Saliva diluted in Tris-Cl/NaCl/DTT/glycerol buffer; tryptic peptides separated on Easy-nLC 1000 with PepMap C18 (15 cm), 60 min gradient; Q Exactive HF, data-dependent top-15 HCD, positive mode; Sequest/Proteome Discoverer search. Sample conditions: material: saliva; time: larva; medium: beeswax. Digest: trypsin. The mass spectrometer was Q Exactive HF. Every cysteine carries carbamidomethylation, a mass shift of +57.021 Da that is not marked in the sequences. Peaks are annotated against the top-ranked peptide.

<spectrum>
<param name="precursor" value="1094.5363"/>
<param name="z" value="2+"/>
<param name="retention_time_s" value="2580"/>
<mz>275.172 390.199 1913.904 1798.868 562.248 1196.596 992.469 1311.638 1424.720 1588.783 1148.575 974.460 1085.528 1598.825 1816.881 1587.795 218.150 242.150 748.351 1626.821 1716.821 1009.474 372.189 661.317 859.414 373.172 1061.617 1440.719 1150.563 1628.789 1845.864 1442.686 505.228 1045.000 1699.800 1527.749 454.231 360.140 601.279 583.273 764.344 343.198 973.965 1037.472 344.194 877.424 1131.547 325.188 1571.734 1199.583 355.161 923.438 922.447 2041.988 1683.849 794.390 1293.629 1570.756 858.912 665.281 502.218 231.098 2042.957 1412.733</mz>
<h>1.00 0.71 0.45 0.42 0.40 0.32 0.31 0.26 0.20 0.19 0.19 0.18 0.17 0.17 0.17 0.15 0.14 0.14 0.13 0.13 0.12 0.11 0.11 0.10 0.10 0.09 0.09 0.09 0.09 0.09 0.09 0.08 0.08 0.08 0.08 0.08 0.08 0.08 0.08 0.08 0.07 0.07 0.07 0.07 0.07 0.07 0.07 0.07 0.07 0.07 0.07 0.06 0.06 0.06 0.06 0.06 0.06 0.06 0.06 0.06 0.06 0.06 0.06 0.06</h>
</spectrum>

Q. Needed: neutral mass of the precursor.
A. From (m/z − 1.00728) × 2 we get 2187.058 Da.

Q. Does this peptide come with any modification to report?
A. Yes, list deamidation on N17.

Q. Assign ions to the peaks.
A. {"y2": 218.150, "int. TE": 231.098, "b3": 242.150, "y3": 275.172, "b4-H2O": 325.188, "b4": 343.198, "int. TEE": 360.140, "y4-H2O": 372.189, "y4-NH3": 373.172, "y4": 390.199, "b5-H2O": 454.231, "y5": 505.228, "y6": 562.248, "b6-H2O": 583.273, "b6": 601.279, "y7": 661.317, "y8": 748.351, "b7": 764.344, "y14²⁺": 794.390, "y15²⁺": 858.912, "b8-H2O": 859.414, "b8": 877.424, "y16²⁺": 923.438, "y17²⁺": 973.965, "y10-H2O": 974.460, "y10": 992.469, "y18²⁺": 1009.474, "y19²⁺": 1045.000, "precursor-H2O²⁺": 1085.528, "y11-NH3": 1131.547, "y11": 1148.575, "b10": 1196.596, "y12": 1311.638, "y13": 1424.720, "b12": 1440.719, "b13": 1527.749, "y14-NH3": 1570.756, "y14": 1587.795, "a14": 1598.825, "b14": 1626.821, "b15": 1683.849, "y15-NH3": 1699.800, "y15": 1716.821, "b16": 1798.868, "y16": 1845.864, "b17": 1913.904}

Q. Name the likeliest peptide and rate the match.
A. VAATEEYLYRPFSVGDN[+0.9840]GAK - 0.99

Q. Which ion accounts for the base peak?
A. The ion observed at m/z 275.172 is y3. It represents the last 3 residues (GAK), charge 1+.

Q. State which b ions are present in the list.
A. b3, b4, b6, b7, b8, b10, b12, b13, b14, b15, b16 and b17.

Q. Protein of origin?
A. Apolipophorin isoform X1 (LOC113521068, A0A6J1X726), residues 232 to 251.

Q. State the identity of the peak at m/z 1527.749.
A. m/z 1527.749 is due to b13, that is, the first 13 residues (VAATEEYLYRPFS), charge 1+.